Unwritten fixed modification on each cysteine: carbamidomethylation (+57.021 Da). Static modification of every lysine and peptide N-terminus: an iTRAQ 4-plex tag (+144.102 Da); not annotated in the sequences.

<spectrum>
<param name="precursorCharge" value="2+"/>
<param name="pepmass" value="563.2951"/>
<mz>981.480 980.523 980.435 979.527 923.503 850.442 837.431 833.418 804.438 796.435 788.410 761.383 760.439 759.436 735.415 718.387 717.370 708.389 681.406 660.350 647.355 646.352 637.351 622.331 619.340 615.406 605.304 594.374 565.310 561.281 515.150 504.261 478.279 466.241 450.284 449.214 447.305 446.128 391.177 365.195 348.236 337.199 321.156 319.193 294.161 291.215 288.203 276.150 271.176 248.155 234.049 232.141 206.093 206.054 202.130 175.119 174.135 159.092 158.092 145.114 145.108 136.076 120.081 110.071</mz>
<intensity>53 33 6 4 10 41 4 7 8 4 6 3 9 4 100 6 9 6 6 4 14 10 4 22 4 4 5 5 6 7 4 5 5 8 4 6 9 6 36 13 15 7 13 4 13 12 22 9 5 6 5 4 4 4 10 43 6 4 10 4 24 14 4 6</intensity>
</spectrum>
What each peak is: {"735.415": "y7", "175.119": "y1", "850.442": "y8", "391.177": "b2", "145.108": "cleaved tag", "622.331": "y6", "136.076": "imm Y", "321.156": "y2-NH3", "158.092": "y1-NH3", "276.150": "b1", "717.370": "b6", "466.241": "y4", "561.281": "b4", "833.418": "y8-NH3", "788.410": "b7", "248.155": "a1", "718.387": "y7-NH3", "449.214": "y4-NH3", "565.310": "y5", "504.261": "b3", "605.304": "y6-NH3", "660.350": "b5"}
Likeliest peptide: MN(deam)LGVGAYR 99%
Molecular formula: C46[13C]3H80N13[15N]O14S; Theoretical neutral mass: 1124.5770 Da; Precursor mass error: -1.2 ppm; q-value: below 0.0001; Organism: Mus musculus; Order not shown by the fragments: none

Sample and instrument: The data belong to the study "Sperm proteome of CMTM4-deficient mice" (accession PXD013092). Species of origin: Mus musculus. Recorded for this sample: material: sperm; itraq mix: Cmtm4 knockout and wild type. Digestion of the proteins employed trypsin. The experiment used Q Exactive as its mass spectrometer.